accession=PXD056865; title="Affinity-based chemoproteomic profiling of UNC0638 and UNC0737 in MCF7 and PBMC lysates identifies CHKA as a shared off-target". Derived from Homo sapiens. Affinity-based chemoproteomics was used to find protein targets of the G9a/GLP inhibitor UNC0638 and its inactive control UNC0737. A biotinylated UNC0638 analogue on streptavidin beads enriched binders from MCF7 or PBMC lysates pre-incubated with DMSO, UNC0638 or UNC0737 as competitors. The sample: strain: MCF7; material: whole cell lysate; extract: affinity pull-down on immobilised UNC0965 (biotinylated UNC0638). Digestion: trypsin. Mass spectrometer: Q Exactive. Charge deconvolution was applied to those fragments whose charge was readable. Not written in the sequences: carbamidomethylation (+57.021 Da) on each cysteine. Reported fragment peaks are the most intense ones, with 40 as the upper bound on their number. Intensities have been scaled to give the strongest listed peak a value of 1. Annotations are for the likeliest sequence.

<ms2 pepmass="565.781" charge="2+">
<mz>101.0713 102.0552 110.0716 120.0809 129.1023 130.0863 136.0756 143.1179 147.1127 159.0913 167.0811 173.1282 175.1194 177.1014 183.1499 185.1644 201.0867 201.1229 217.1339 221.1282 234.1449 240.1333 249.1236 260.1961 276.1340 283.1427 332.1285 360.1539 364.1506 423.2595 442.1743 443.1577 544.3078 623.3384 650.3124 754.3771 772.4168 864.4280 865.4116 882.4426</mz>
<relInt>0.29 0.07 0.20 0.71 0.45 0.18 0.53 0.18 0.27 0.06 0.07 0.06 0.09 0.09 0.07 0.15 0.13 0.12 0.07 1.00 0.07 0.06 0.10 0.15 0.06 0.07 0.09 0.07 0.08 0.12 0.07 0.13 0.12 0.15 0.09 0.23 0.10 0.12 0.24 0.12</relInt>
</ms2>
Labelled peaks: y1 at 147.11; y2 at 260.20; y3 at 423.26; y5 at 623.34; y6 at 754.38; y7 at 882.44; b2 at 249.12; y1-H2O at 129.10; y1-NH3 at 130.09; y7-H2O at 864.43; y7-NH3 at 865.41; b3-NH3 at 360.15; a2 at 221.13; internal-AE at 201.09; internal-FQ at 276.13; internal-MAE at 332.13; internal-AEY at 364.15; imm(Q) at 101.07; imm(E) at 102.06; imm(F) at 120.08; imm(Y) at 136.08
Peptide call: TFQMAEYLK
Posterior probability: 0.99
Elemental formula: C52H79N11O15S; Share of listed intensity explained: 73%; Source protein: Replication factor C subunit 2 (RFC2, P35250); Protein positions: 305-313; Observed mass: 1129.547 Da